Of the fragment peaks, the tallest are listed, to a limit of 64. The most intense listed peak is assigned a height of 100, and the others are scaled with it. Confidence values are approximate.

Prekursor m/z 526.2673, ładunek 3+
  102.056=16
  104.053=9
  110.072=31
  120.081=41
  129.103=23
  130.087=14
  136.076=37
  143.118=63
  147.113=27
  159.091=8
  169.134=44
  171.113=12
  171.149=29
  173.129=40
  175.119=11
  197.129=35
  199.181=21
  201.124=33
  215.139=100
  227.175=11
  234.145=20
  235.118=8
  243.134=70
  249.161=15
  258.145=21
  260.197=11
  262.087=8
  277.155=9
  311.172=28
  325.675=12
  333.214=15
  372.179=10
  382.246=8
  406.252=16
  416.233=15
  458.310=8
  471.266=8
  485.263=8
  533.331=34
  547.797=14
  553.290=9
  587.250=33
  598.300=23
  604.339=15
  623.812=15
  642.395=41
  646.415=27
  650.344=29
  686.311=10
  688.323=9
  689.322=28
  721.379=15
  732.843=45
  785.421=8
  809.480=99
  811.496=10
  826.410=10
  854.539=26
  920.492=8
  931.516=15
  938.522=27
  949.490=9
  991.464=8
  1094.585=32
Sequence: GIPVTC[Carbamidomethyl]EVAPHHLF, probability 60%; or GLPVTC[Carbamidomethyl]EVAPHHLF, probability 25%
Leucine and isoleucine cannot be told apart here.
Peak identities, taking the likeliest candidate:
  102.056=16 = Imm-E
  104.053=9 = unassigned
  110.072=31 = Imm-H
  120.081=41 = Imm-F
  129.103=23 = unassigned
  130.087=14 = unassigned
  136.076=37 = unassigned
  143.118=63 = a2+
  147.113=27 = unassigned
  159.091=8 = unassigned
  169.134=44 = unassigned
  171.113=12 = b2+
  171.149=29 = unassigned
  173.129=40 = unassigned
  175.119=11 = unassigned
  197.129=35 = unassigned
  199.181=21 = unassigned
  201.124=33 = unassigned
  215.139=100 = unassigned
  227.175=11 = unassigned
  234.145=20 = unassigned
  235.118=8 = unassigned
  243.134=70 = unassigned
  249.161=15 = unassigned
  258.145=21 = unassigned
  260.197=11 = unassigned
  262.087=8 = unassigned
  277.155=9 = unassigned
  311.172=28 = unassigned
  325.675=12 = y5++
  333.214=15 = unassigned
  372.179=10 = unassigned
  382.246=8 = unassigned
  406.252=16 = unassigned
  416.233=15 = y3+
  458.310=8 = unassigned
  471.266=8 = unassigned
  485.263=8 = unassigned
  533.331=34 = unassigned
  547.797=14 = unassigned
  553.290=9 = y4+
  587.250=33 = unassigned
  598.300=23 = unassigned
  604.339=15 = unassigned
  623.812=15 = unassigned
  642.395=41 = unassigned
  646.415=27 = unassigned
  650.344=29 = y5+
  686.311=10 = unassigned
  688.323=9 = unassigned
  689.322=28 = unassigned
  721.379=15 = y6+
  732.843=45 = unassigned
  785.421=8 = unassigned
  809.480=99 = unassigned
  811.496=10 = unassigned
  826.410=10 = unassigned
  854.539=26 = unassigned
  920.492=8 = unassigned
  931.516=15 = unassigned
  938.522=27 = unassigned
  949.490=9 = y8+
  991.464=8 = unassigned
  1094.585=32 = unassigned

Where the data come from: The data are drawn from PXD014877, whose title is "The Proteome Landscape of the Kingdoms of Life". The sample: organism: Gallus gallus; fraction: high-pH fraction 7. The proteins had been digested by trypsin. Setup: Q Exactive, HCD.